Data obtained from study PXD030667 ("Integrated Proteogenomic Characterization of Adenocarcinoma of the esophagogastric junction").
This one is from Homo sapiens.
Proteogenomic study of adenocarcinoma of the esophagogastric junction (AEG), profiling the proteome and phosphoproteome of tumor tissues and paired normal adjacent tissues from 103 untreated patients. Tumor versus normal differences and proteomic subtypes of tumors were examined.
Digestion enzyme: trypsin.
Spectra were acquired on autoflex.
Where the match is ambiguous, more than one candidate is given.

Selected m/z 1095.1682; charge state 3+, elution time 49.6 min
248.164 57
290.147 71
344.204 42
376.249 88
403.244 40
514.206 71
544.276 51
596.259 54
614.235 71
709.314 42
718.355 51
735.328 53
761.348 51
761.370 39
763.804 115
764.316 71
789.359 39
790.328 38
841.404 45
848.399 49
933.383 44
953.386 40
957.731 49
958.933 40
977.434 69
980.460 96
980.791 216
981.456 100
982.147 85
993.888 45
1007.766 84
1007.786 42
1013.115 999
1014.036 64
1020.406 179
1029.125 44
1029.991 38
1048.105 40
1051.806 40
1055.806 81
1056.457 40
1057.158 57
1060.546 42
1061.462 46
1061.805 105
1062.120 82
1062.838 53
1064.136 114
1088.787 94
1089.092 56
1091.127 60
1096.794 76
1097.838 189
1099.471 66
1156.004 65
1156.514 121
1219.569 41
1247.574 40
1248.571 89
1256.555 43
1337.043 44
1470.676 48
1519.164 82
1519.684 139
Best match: FVPAENDSILMNPAQDGEVQLS(+79.97)QNDDKTK
How sure: 90%
Other contenders: none in contention
PTMs: phosphorylation on S22
Monoisotopic mass: 3282.4752 Da
Precursor error: +2.3 ppm
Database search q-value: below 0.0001
Organism: Homo sapiens
Measured neutral mass: 3282.483 Da
Ions assigned: 1013.115 is y27+++, 1156.514 is y20++ isotope, 376.249 is y3+, 1519.164 is y27++, 1099.471 is y19++, 1156.004 is y20++, 248.164 is y2+, 544.276 is b5+, 848.399 is y7+, 1470.676 is y26++, 1256.555 is y10+, 1247.574 is y22-NH3++